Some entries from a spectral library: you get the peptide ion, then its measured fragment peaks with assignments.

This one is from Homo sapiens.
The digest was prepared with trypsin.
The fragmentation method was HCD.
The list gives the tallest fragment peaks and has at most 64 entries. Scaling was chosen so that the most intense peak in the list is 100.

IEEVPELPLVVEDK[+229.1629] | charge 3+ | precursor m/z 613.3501
120.08 23
136.08 11
159.09 30
171.15 9
175.12 13
183.11 26
183.15 43 internal LP-28
197.13 9 internal VP
199.11 18 internal PE-28
201.12 24 internal EV-28
211.11 9 internal EV-18
211.14 54 internal LP
215.14 48 a2
227.10 76 internal PE
229.12 11 internal EV
230.17 59 intact tag
234.14 16
243.13 68 b2
248.18 38
259.09 12 internal EE
265.15 7
282.18 9
310.18 8
310.21 26 internal PLV
312.19 9
326.17 7 internal EVP
340.19 56 internal PEL
358.23 11
372.18 50 b3
376.28 90 y1
437.24 7 internal PELP
443.25 7 a4
469.23 8
471.25 19 b4
472.27 7
477.32 13
491.30 75 y2
522.33 10
529.29 42
550.33 13 internal PELPL
551.26 8
560.32 11
592.26 8
600.37 21
602.33 15 y3-18
620.35 100 y3
628.36 39
649.39 7 internal PELPLV
659.38 9
693.30 14
697.34 16 b6
711.36 14
719.41 85 y4
730.42 8
741.45 11
782.43 7 a7
793.38 8
810.42 27 b7
818.48 31 y5
855.49 7
863.41 9
864.41 11
931.56 8 y6
1028.62 20 y7
Probability: 0.99

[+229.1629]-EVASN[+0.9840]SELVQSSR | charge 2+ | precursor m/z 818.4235
112.09 7 immonium R-17
116.07 7
136.08 8
158.09 21 y1-17
173.15 8
175.12 50 y1
175.16 6
188.16 9
216.10 7 internal QS
217.08 9 internal SE
227.91 8
228.13 7 internal VQ
230.17 93 intact tag
234.14 7
245.12 11 y2-17
248.18 10
262.15 10 y2
272.17 7
331.22 49 a1
332.16 10 y3-17
345.19 6
349.18 13 y3
359.21 92 b1
376.28 17
400.70 8
430.29 20 a2
442.20 7
458.28 56 b2
460.21 9 y4-17
465.22 10
477.24 8 y4
529.32 30 b3
576.31 13 y5
586.34 7
607.33 7
608.33 7
616.35 10 b4
689.39 31 y6
717.38 7
731.38 67 b5
746.34 19
800.40 13 b6-18
803.41 7
809.42 32 precursor-18^2
809.91 8 precursor-17^2
887.45 7 y8-18
905.47 100 y8
919.46 7 a7
929.44 8 b7-18
947.45 85 b7
1003.47 6 y9-17
1020.49 14 y9
1032.54 11 a8
1060.54 55 b8
1107.53 31 y10
1159.60 29 b9
1178.57 49 y11
1277.63 50 y12
1406.68 20
1461.69 14
1463.69 8
1478.71 42
1479.72 89
1481.72 51
Probability: 0.99